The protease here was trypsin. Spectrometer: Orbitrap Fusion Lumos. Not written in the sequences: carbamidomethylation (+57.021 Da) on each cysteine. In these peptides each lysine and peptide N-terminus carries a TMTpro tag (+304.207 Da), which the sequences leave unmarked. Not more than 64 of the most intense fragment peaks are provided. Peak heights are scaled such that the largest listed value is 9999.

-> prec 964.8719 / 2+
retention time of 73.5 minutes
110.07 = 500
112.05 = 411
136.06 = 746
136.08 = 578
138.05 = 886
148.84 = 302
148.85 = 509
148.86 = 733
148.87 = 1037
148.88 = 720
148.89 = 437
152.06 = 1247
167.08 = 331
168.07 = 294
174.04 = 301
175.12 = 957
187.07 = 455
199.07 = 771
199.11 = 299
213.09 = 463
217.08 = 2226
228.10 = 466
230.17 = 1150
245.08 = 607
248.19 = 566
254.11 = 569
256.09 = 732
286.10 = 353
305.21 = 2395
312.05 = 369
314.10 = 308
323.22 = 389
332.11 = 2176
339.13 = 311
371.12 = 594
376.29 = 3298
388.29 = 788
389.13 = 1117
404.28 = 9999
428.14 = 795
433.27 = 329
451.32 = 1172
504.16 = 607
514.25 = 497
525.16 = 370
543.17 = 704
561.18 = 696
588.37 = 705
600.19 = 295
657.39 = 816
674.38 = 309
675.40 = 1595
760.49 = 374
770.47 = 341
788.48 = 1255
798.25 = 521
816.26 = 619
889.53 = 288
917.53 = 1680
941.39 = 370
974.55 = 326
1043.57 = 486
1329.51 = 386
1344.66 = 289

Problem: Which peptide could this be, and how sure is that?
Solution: VPSSLEGS[Phospho]EGDGDT[Phospho]D (secure, 99%)

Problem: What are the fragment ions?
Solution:
ion	m/z
b1+	404.28
b3+	588.37
b4+	675.40
b5+	788.48
b6+	917.53
b7+	974.55
y2-H3PO4+	217.08
y3-H3PO4+	332.11
y4-H3PO4+	389.13
y5-H3PO4+	504.16
y6-H3PO4+	561.18
b4-H2O+	657.39
b5-H2O+	770.47
b8-H3PO4+	1043.57
b11-H3PO4+	1344.66
a1+	376.29
a5+	760.49
a6+	889.53
int EG	187.07
int PSSLE	514.25
cleaved tag	305.21